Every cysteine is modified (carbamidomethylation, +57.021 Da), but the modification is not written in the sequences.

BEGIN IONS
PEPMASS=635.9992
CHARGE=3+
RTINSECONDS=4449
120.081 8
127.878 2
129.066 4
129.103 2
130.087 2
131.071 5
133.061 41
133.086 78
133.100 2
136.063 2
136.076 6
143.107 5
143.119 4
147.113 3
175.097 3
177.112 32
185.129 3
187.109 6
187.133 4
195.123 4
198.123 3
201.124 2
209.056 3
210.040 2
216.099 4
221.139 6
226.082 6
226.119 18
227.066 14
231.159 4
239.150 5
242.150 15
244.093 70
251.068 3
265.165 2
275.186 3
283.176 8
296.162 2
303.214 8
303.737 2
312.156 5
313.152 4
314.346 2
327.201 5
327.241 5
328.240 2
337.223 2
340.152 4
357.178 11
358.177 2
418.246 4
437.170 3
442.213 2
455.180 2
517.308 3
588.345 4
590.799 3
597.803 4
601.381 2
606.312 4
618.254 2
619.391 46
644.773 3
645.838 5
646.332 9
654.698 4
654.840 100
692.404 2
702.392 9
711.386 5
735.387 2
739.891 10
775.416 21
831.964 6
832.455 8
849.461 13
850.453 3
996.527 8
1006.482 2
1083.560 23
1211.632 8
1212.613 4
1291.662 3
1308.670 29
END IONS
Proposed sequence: DQLAGLPQSFFNAVDRK - near certain, 99%
Chemical formula: C85H132N24O26; Calculated monoisotopic mass: 1904.9745 Da; Explained intensity: 57%; Bonds covered: 15 of 16; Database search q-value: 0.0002; Species: Aspergillus oryzae; Observed mass: 1904.976 Da; Order not shown by the fragments: D1-Q2
Interpreted peaks:
- 120.081: immonium F
- 129.066: int. AG
- 129.103: y1-H2O
- 130.087: y1-NH3
- 147.113: y1
- 185.129: int. LA
- 198.123: int. PQ-CO
- 216.099: a2
- 226.082: b2-H2O
- 226.119: int. PQ
- 227.066: b2-NH3
- 242.150: int. QL
- 244.093: b2
- 303.214: y2
- 313.152: int. PQS
- 340.152: b3-NH3
- 357.178: b3
- 418.246: y3
- 517.308: y4
- 588.345: y5
- 597.803: y10-NH3++
- 606.312: y10++
- 645.838: y11-H2O++
- 646.332: y11-NH3++
- 654.840: y11++
- 702.392: y6
- 711.386: y12++
- 739.891: y13++
- 775.416: y14++
- 831.964: y15++
- 849.461: y7
- 996.527: y8
- 1083.560: y9
- 1211.632: y10
- 1291.662: y11-NH3
- 1308.670: y11

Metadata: Species in the dataset: Lathyrus oleraceus and Aspergillus oryzae RIB40. The study asks how spore inoculum size affects solid-state fermentation of whole yellow pea by Aspergillus oryzae, grown for 7 days. Aqueous extracts of colonized peas from different inoculum sizes were compared by secretome proteomics, alongside enzyme assays, colonization, biomass loss and sporulation. Recorded for this sample: material: aqueous extract of colonized pea; time: 7 days; medium: whole yellow pea (solid-state fermentation). Digestion was done with trypsin. The instrument in this experiment was Orbitrap Exploris 480.